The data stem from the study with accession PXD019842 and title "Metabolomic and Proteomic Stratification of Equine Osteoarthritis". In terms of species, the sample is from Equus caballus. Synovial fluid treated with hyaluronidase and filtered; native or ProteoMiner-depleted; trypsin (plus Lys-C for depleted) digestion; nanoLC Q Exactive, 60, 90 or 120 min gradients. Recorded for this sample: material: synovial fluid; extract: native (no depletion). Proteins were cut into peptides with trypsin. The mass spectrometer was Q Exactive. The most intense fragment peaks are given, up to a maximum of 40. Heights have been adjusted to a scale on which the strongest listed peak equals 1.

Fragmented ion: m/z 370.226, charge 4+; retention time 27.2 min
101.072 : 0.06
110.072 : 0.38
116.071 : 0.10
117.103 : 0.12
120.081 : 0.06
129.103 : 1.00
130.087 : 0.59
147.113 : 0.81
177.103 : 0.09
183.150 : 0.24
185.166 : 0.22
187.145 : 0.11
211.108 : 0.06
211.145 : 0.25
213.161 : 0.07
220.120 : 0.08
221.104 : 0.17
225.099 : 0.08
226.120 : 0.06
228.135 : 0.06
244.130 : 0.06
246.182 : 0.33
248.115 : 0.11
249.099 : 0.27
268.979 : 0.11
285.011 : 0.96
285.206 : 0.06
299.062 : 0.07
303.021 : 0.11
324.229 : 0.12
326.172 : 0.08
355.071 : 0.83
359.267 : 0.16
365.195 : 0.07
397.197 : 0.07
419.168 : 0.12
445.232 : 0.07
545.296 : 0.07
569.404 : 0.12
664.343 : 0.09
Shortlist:
1. VQHSTLKDPLIVK, 0.99
Mods: none | Chemical formula: C67H116N18O19 | Theoretical neutral mass: 1476.8664 Da | Matched intensity: 46% | Backbone bonds with an ion: 6 of 12 | Residues the ladder does not order: V1-Q2, S4-D8, P9-L10
Matched peaks: 147.113 (y1) | 246.182 (y2) | 359.267 (y3) | 569.404 (y5) | 285.206 (y5 2+) | 228.135 (b2) | 365.195 (b3) | 129.103 (y1-H2O) | 130.087 (y1-NH3) | 211.108 (b2-NH3) | 324.229 (internal-PLI) | 326.172 (internal-DPL) | 101.072 (immonium Q) | 110.072 (immonium H)